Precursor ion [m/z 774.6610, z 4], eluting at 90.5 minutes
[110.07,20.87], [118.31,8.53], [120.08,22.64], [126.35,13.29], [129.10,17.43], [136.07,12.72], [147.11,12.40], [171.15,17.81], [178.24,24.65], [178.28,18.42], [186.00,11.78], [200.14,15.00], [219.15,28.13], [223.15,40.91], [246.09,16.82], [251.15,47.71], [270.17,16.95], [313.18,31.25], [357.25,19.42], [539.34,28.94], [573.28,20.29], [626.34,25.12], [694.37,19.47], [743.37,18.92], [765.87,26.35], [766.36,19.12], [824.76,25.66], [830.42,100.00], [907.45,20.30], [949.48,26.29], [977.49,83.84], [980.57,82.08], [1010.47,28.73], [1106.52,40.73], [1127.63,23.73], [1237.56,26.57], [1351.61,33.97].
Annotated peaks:
  147.11 y1+
  357.25 y3+
  980.57 y9+
  1127.63 y10+
  251.15 b2+
  626.34 b5+
  129.10 y1-H2O+
  743.37 b12-NH3++
  907.45 b15-H2O++
  223.15 a2+
  110.07 imm H
  120.08 imm F
  136.07 imm Y
Likeliest peptide: HIFLDVRPSHHYEISHFPEAVNIPIK
Confidence: 0.60
Close rivals: none close
Precursor neutral mass: 3094.615 Da

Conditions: Recorded for this sample: organism: Saccharomyces cerevisiae. The peptides come from proteins digested with trypsin. Fragmentation method: HCD.